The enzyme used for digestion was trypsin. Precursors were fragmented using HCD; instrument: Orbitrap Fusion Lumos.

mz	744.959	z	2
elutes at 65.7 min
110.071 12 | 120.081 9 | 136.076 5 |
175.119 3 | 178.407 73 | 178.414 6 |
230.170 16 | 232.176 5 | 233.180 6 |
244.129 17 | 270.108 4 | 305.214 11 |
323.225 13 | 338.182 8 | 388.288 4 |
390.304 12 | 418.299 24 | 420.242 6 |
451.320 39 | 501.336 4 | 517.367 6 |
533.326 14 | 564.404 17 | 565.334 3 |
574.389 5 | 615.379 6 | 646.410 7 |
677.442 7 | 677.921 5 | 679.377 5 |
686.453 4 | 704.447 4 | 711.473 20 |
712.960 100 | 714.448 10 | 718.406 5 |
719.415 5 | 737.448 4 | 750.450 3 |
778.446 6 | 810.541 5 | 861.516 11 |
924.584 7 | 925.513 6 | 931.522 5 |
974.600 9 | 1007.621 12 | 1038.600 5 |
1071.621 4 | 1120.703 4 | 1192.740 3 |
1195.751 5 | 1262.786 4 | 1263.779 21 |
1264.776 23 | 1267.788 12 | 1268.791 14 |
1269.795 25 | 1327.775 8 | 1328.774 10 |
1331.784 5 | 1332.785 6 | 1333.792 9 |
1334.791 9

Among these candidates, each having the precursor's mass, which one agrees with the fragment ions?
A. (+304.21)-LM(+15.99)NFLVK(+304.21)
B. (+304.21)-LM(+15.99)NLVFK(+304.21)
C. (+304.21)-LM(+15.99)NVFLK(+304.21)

The peptide is (+304.21)-LM(+15.99)NVFLK(+304.21) (C). Matching the b and y ions to the spectrum gives 8 for A, 8 for B and 12 for C.

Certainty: confident
Fragment assignments: imm F (120.081); whole tag (305.214); a1 (390.304); b1 (418.299); y1 (451.320); b2-64 (501.336); y2 (564.404); b2 (565.334); b3-64 (615.379); b3 (679.377); y3 (711.473); precursor-64^2 (712.960); b4-64 (714.448); a4 (750.450); b4 (778.446); y4 (810.541); b5-64 (861.516); y5 (924.584); b5 (925.513); b6-64 (974.600); y6-64 (1007.621); b6 (1038.600); y6 (1071.621)